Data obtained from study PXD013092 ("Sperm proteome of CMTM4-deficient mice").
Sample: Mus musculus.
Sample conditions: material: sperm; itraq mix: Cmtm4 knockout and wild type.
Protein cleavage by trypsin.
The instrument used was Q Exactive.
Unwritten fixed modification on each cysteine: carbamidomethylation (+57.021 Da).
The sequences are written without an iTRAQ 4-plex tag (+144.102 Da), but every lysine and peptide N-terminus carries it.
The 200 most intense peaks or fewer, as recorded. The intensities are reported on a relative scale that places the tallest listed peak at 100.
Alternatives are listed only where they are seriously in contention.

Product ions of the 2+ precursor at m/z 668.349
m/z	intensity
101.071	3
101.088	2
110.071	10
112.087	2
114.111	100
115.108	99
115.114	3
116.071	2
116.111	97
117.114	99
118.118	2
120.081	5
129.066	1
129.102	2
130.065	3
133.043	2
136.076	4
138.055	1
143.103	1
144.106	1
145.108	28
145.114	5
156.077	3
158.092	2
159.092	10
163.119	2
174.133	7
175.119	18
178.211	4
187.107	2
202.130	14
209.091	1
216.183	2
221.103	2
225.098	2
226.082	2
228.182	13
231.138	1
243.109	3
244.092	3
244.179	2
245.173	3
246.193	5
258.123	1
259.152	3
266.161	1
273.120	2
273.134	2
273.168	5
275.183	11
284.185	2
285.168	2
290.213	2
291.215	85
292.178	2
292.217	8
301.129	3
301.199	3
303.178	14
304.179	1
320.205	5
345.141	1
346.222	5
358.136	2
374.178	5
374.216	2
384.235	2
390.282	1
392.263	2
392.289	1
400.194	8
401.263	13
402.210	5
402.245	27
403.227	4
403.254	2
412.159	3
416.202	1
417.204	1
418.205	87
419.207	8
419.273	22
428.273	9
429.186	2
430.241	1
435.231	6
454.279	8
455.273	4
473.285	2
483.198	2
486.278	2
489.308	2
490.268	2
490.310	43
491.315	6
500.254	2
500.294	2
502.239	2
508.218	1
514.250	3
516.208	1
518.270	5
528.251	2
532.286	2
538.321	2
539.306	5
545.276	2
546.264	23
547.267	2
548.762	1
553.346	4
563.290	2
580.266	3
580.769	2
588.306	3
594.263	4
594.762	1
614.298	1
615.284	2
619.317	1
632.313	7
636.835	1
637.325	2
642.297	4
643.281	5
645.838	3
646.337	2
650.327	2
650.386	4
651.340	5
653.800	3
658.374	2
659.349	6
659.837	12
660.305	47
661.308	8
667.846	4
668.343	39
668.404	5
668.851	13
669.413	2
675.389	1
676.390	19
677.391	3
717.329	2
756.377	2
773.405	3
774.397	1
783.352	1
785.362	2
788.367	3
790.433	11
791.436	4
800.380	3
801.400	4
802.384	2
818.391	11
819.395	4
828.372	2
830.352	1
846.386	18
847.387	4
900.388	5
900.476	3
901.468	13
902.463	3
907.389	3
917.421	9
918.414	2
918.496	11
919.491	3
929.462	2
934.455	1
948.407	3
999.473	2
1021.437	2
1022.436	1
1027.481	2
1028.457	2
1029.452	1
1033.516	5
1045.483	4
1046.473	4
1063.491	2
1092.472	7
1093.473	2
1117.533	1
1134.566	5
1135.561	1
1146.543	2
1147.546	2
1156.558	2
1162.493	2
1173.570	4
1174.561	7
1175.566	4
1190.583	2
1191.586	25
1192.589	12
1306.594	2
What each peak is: 291.22 y_1 +K, 419.27 y_2 +Q, 490.31 y_3 +A, 676.39 y_4 +W, 790.43 y_5 +N, 918.50 y_6 +Q, 1033.52 y_7 +D, 1134.57 y_8 +T, 202.13 b_1 +G, 303.18 b_2 +T, 418.21 b_3 +D, 546.26 b_4 +Q, 660.31 b_5 +N, 846.39 b_6 +W, 917.42 b_7 +A, 1045.48 b_8 +Q, 401.26 y_2-H2O, 402.25 y_2-NH3, 473.29 y_3-NH3, 658.37 y_4-H2O, 773.41 y_5-NH3, 901.47 y_6-NH3, 1117.53 y_8-NH3, 285.17 b_2-H2O, 400.19 b_3-H2O, 528.25 b_4-H2O, 642.30 b_5-H2O, 643.28 b_5-NH3, 828.37 b_6-H2O, 900.39 b_7-NH3, 1028.46 b_8-NH3, 174.13 a_1, 275.18 a_2, 518.27 a_4, 632.31 a_5, 818.39 a_6, 659.35 prec-H2O++, 659.84 prec-NH3++, 668.34 prec++, 243.11 QN internal, 244.09 DQ internal, 258.12 WA internal, 273.13 NW-CO internal, 301.13 NW internal, 345.14 TDQ internal, 358.14 DQN internal, 429.19 QNW internal, 101.07 Q immonium, 159.09 W immonium, 145.11 whole tag, 114.11 reporter ion, 115.11 reporter ion, 115.11 reporter ion, 116.11 reporter ion, 117.11 reporter ion, 118.12 reporter ion iso1, 292.22 y_1 iso1, 304.18 b_2 iso1, 419.21 b_3 iso1, 491.32 y_3 iso1, 547.27 b_4 iso1, 661.31 b_5 iso1, 668.85 prec++ iso1, 677.39 y_4 iso1, 791.44 y_5 iso1, 819.40 a_6 iso1, 847.39 b_6 iso1, 919.49 y_6 iso1, 1029.45 b_8-NH3 iso1, 1135.56 y_8 iso1
Best hit: GTDQNWAQK [99%]
Modified residues: only the fixed ones
Elemental formula: C52[13C]6H90N16[15N]2O18
Monoisotopic mass: 1334.6822 Da
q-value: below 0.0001
Precursor neutral mass: 1334.683 Da
Order not shown by the fragments: none